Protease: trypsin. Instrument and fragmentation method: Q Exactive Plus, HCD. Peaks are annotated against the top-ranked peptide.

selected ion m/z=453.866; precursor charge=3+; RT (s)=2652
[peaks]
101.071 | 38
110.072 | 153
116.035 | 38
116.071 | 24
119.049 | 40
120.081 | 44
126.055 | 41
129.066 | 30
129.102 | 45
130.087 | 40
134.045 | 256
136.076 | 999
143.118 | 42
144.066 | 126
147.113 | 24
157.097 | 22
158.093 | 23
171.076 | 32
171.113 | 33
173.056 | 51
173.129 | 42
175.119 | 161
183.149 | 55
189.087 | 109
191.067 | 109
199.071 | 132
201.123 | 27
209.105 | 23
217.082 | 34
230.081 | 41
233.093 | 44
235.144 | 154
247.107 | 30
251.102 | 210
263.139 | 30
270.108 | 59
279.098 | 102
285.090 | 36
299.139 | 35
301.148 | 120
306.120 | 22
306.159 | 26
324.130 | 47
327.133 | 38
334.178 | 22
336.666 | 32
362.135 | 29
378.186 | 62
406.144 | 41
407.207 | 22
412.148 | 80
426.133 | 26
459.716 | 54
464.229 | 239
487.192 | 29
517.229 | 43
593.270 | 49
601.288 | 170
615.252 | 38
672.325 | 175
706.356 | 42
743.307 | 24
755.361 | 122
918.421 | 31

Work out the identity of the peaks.
175.119 y1 +R | 306.159 y2 +M | 407.207 y3 +T | 464.229 y4 +G | 601.288 y5 +H | 301.148 y5++ | 672.325 y6 +A | 336.666 y6++ | 263.139 b2 +VY | 158.093 y1-NH3 | 755.361 y7-CH4SO | 918.421 y8-CH4SO | 235.144 a2 | 209.105 internal AH | 251.102 internal YD-CO | 279.098 internal YD | 426.133 internal DYM[Oxidation] | 110.072 imm(H) | 136.076 imm(Y)

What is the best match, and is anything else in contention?
VYDYM[Oxidation]AHGTMR [99%]

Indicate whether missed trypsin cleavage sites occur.
Missed cleavages: none.

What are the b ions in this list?
b2.

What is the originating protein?
Receptor-like protein kinase FERONIA (FER, Q9SCZ4), residues 609 to 619 (other genes whose proteins hold it: 5).